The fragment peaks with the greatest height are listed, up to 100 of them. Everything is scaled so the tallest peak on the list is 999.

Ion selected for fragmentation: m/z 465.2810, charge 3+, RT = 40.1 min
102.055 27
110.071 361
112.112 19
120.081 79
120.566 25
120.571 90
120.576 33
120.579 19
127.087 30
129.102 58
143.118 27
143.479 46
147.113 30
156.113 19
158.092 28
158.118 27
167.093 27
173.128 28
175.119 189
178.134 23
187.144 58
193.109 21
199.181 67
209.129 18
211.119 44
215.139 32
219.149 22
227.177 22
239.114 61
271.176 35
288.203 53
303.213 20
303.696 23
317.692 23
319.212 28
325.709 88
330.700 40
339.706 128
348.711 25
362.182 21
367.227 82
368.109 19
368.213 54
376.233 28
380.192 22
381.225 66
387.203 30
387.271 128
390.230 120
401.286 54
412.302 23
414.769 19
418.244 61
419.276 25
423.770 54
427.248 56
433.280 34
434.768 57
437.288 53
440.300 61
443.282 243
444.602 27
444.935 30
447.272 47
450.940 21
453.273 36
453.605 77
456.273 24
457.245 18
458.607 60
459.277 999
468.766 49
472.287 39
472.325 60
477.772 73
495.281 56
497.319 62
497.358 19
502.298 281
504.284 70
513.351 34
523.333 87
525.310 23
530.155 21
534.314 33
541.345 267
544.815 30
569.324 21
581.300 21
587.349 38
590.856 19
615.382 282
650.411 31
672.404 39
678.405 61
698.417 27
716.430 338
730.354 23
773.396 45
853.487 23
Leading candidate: (cam)-RLITHTLDVIR
Certainty: likely
Fragment assignments: 459.277 = precursor-H2O+++, 110.071 = imm H, 716.430 = y6+, 615.382 = y5+, 502.298 = y4+, 541.345 = b4+, 175.119 = y1+, 339.706 = b5++, 387.271 = y3+, 390.230 = b6++, 523.333 = b4-H2O+, 477.772 = y8++, 504.284 = b8++, 199.181 = internal LI-CO, 381.225 = b6-H2O++, 239.114 = internal TH, 440.300 = b3+, 418.244 = y7-H2O++, 678.405 = b5+, 187.144 = internal IT-CO, 427.248 = y7++, 495.281 = b8-H2O++, 288.203 = y2+, 468.766 = y8-H2O++, 211.119 = internal TH-CO, 330.700 = b5-H2O++, 271.176 = b4++, 513.351 = a4+, 534.314 = y9++, 215.139 = internal IT, 650.411 = a5+, 544.815 = b9-H2O++, 158.092 = y1-NH3+, 698.417 = y6-H2O+, 412.302 = a3+, 853.487 = y7+, 525.310 = y9-H2O++, 227.177 = internal LI, 590.856 = y10++

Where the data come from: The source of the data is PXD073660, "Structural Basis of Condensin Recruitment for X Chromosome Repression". In terms of species, the sample is from Caenorhabditis elegans. The sample: treatment: BS3 cross-linking; dose: 0.5 mM BS3; extract: in-gel trypsin digest of cross-linked bands. For digestion, trypsin was used. MS/MS acquired on Orbitrap Ascend.